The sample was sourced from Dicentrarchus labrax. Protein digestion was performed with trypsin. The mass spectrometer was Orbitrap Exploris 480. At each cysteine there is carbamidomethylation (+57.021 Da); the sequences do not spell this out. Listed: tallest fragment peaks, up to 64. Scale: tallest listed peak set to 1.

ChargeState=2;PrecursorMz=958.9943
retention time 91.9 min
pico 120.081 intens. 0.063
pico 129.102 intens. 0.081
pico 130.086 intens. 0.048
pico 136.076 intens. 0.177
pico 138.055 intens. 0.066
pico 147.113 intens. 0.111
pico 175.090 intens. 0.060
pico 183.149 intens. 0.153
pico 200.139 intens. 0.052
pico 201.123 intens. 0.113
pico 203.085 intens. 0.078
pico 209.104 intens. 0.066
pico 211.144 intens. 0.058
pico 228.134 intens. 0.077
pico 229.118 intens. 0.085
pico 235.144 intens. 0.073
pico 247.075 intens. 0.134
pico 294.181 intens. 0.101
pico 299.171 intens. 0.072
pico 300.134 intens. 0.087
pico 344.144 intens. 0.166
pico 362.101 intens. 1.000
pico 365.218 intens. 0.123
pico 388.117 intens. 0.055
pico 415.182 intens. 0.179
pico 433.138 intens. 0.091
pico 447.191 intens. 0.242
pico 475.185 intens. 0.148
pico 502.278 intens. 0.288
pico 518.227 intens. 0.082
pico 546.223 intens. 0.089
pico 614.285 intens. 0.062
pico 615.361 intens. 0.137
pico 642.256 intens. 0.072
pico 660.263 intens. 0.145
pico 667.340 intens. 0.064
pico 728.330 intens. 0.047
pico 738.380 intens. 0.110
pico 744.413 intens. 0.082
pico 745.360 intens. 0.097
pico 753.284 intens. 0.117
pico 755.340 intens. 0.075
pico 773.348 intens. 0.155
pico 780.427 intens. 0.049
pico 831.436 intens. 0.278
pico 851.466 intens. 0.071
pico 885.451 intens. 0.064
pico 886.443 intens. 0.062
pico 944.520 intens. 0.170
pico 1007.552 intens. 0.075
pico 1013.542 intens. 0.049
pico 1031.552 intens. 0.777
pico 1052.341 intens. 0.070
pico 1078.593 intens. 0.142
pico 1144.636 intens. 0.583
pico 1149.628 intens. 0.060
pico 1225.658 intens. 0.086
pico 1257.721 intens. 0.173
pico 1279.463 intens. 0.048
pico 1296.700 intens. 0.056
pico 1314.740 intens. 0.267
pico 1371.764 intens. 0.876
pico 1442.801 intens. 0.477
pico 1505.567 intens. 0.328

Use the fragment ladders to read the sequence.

Neutral mass 1915.974 Da (precursor m/z 958.9943, 2+).

y ions in order from the C-terminus, measured from water plus a proton (19.018):
y1 147.113: +128.095 = K
y2 294.181: +147.068 = F
y3 365.218: +71.037 = A
y4 502.278: +137.060 = H
y5 615.361: +113.083 = L/I
y7 831.436: +216.075 = a gap (could be D + T, or E + S, in either order)
y8 944.520: +113.084 = L/I
y9 1031.552: +87.032 = S
y10 1144.636: +113.084 = L/I
y11 1257.721: +113.085 = L/I
y12 1314.740: +57.019 = G
y13 1371.764: +57.024 = G
y14 1442.801: +71.037 = A
Whole peptide (MH+) minus the last y ion: 474.18 = a stretch of undetermined residues

b series read N-terminus first; origin at a proton (1.007):
b2 247.075: +246.068 = a gap (could be D + M, in either order)
b3 362.101: +115.026 = D
b4 475.185: +113.084 = L/I
b5 546.223: +71.038 = A
b 660.263: +114.040 = a mass that would fit N, or G + G
b 773.348: +113.085 = L/I

Sequence with mass gaps: <gap 246.068>DLAGGLLSL<gap 216.075>LHAFK. Each L may be isoleucine.

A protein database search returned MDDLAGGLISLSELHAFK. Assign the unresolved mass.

246.068: MD, 246.067 by calculation
216.075: SE, 216.075 by calculation
The peptide's calculated mass is 1915.971 Da.

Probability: 99%
Marked peaks: y1+ (147.113), y2+ (294.181), y3+ (365.218), y4+ (502.278), y5+ (615.361), y7+ (831.436), y8+ (944.520), y9+ (1031.552), y10+ (1144.636), y11+ (1257.721), y12+ (1314.740), y13+ (1371.764), y14+ (1442.801), b2+ (247.075), b3+ (362.101), b4+ (475.185), b5+ (546.223), b7+ (660.263), b8+ (773.348), y1-H2O+ (129.102), y1-NH3+ (130.086), y9-H2O+ (1013.542), b7-H2O+ (642.256), b8-H2O+ (755.340), a4+ (447.191), a5+ (518.227), a8+ (745.360), internal-IS (201.123), internal-HA (209.104), internal-GGL (228.134), internal-DL (229.118), internal-LAGG (299.171), internal-DDL (344.144), internal-DDLA (415.182), Imm-F (120.081)